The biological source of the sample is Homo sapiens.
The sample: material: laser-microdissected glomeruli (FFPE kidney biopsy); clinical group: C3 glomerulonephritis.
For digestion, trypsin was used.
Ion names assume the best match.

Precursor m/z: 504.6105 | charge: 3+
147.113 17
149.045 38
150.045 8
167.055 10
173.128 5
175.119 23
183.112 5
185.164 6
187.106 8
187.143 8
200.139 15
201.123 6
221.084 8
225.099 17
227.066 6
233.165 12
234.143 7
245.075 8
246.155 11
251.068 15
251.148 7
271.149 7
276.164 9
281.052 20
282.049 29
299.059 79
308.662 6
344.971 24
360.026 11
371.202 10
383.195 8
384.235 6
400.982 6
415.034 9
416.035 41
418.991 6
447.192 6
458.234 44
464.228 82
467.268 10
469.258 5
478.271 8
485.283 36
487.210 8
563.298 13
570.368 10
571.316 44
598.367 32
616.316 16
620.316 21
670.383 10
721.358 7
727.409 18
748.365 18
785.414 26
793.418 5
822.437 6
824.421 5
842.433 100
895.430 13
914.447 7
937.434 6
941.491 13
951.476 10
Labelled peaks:
- y1 +K, 147.113
- y2 +S, 234.143
- y3 +H, 371.202
- y4 +S, 458.234
- y5 +I, 571.316
- y6 +V, 670.383
- y7 +D, 785.414
- y8 +E, 914.447
- b2 +NR, 271.149
- b3 +I, 384.235
- b4 +T, 485.283
- b5 +L, 598.367
- b6 +E, 727.409
- b7 +D, 842.433
- b8 +V, 941.491
- b4-H2O, 467.268
- b7-H2O, 824.421
- a5, 570.368
ID: NRITLEDVISHSK - 99%
Molecular formula: C64H110N20O22; Monoisotopic mass: 1510.8104 Da; Precursor error: -0.5 ppm; Intensity explained: 37%; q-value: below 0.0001; Organism: Homo sapiens; Order not shown by the fragments: N1-R2
Likely interfering peptide: NLLHVTDTGVGMTR, 3+, precursor 505.26. Ions: y1 175.119, y2 276.164, y4 464.228, b4 478.271, y5 563.298, y6 620.316, y7 721.358, b7 793.418, y9 937.434